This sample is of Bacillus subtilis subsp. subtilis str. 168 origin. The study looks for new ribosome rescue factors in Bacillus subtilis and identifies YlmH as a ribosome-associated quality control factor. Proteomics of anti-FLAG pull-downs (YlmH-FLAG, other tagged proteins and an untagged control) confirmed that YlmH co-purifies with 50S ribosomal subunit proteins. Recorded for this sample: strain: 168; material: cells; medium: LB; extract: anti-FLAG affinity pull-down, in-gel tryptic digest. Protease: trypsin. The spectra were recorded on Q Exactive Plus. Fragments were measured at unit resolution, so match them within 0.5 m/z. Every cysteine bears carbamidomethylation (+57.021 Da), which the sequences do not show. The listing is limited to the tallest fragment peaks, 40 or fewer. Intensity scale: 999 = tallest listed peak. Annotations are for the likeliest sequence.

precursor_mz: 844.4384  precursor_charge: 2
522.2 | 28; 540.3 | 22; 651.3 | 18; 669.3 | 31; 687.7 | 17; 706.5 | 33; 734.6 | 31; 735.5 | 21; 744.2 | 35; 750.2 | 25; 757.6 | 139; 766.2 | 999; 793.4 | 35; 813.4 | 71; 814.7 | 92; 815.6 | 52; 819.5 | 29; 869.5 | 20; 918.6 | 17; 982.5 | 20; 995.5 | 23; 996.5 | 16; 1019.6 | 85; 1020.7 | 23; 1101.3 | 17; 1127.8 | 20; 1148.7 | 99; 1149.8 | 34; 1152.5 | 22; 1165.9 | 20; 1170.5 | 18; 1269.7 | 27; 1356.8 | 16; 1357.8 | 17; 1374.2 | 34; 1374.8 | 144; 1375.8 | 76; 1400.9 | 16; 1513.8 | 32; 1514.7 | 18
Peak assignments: 766.2 y13(2+) | 1374.8 y12 | 1148.7 y10 | 1019.6 y9 | 1375.8 y12 13C | 1149.8 y10 13C | 706.5 y6 | 669.3 b5 | 819.5 y7 | 522.2 b4-18 | 1269.7 b11 | 1020.7 y9 13C | 1152.5 b10-18 | 540.3 b4 | 869.5 b7 | 982.5 b8 | 651.3 b5-18 | 1356.8 y12-18
Matches: {"(ac)-DRPEETVISTVMLR": "85%"}
Modifications: acetylation on the N-terminus
Share of listed intensity explained: 69%
Protein match: Ribonuclease R (rnr, O32231)
Location: 518-531
Observed mass: 1686.862 Da
Order taken from the database: P3-E4, T6-V7, S9-V11, M12-R14